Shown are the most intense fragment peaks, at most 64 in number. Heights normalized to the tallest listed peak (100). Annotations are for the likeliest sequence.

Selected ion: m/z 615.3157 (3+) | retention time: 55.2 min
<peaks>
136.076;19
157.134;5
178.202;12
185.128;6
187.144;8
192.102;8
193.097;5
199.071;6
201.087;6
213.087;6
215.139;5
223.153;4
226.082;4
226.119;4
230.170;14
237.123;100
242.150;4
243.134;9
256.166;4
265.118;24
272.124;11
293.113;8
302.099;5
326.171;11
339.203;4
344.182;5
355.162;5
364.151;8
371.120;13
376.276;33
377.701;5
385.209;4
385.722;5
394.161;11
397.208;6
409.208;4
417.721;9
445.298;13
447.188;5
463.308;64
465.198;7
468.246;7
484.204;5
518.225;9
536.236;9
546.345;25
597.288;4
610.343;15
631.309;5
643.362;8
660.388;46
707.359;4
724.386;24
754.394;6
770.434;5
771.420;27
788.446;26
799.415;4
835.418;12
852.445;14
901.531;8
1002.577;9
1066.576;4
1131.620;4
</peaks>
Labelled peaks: 376.276 -> y1, 463.308 -> y2, 610.343 -> y3, 724.386 -> y4, 852.445 -> y5, 1066.576 -> y7, 265.118 -> b2, 394.161 -> b3, 465.198 -> b4, 536.236 -> b5, 445.298 -> y2-H2O, 223.153 -> y2-H2O++, 546.345 -> y3-CH4SO, 660.388 -> y4-CH4SO, 707.359 -> y4-NH3, 788.446 -> y5-CH4SO, 835.418 -> y5-NH3, 417.721 -> y5-H2O++, 901.531 -> y6-CH4SO, 1002.577 -> y7-CH4SO, 1131.620 -> y8-CH4SO, 447.188 -> b4-H2O, 518.225 -> b5-H2O, 631.309 -> b6-H2O, 237.123 -> a2, 157.134 -> internal-AL-CO, 185.128 -> internal-AL, 187.144 -> internal-TI-CO, 201.087 -> internal-EA, 215.139 -> internal-TI, 242.150 -> internal-IQ, 243.134 -> internal-LE, 256.166 -> internal-AAL, 272.124 -> internal-EAA, 293.113 -> internal-YE, 326.171 -> internal-LET-H2O, 344.182 -> internal-LET, 364.151 -> internal-YEA, 385.209 -> internal-EAAL, 136.076 -> Y immonium, 230.170 -> intact tag
Assignment: TYEAALETIQNM[Oxidation]SK[TMT6plex] [99%]
Modified residues: oxidation on M12 and a TMT 6/10/11-plex tag on K14
Source protein: 26S proteasome non-ATPase regulatory subunit 11 (Psmd11, Q8BG32)
Position in protein: 396-409
Observed mass: 1842.925 Da

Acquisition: The sample material stems from Mus musculus. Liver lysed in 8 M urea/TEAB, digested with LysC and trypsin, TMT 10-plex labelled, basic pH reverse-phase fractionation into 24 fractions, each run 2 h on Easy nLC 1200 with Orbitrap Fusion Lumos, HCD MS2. Sample conditions: run type: fraction series; material: liver; genotype: Hlcs floxed; time: 24 h fasted; tmt mix: eGFP-injected control and iCre-injected Hlcs liver knockout; fraction: 18. Enzymatic digestion was performed using trypsin. Instrument: Orbitrap Fusion Lumos; fragmentation: HCD.